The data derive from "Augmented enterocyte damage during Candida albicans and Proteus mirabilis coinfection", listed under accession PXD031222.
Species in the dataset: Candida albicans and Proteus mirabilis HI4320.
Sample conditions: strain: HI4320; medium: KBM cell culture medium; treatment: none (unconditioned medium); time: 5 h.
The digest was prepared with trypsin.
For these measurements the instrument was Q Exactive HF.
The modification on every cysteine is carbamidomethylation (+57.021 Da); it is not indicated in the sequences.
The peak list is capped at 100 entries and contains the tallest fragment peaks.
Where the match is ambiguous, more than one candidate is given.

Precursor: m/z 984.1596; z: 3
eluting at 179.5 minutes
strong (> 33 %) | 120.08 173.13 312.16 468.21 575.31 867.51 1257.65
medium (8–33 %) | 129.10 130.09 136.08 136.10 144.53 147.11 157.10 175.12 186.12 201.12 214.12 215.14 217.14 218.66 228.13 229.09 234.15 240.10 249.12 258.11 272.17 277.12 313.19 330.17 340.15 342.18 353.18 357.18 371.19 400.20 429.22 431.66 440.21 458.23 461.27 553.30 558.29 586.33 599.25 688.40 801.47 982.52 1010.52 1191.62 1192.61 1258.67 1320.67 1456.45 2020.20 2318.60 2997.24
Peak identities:
mz,ion
147.11,y1 +K
234.15,y2 +S
461.27,y4 +NL
575.31,y5 +N
688.40,y6 +I
1191.62,y11
1320.67,y12 +E
201.12,b2 +SL
330.17,b3 +E
458.23,b4 +Q
129.10,y1-H2O
130.09,y1-NH3
558.29,y5-NH3
312.16,b3-H2O
440.21,b4-H2O
553.30,b5-H2O
173.13,a2
313.19,VNV internal
342.18,INN internal
353.18,LEQ-H2O internal
371.19,LEQ internal
429.22,IEW internal
120.08,imm F
Interpretation: SLEQIEWVNVVGEFEDSTSLINNLSK
Estimated probability: 90%
Competing matches: none
Modifications: none; Calculated mass: 2949.4607 Da; Error: -1.3 ppm; Bonds covered: 10 of 25; From protein: Transcriptional regulatory protein RcsB (rcsB, B4EZ27); Position in protein: 22-47; Protein's organism: Proteus mirabilis; Order not shown by the fragments: S1-L2, I5-F14, D16-L20, N23-L24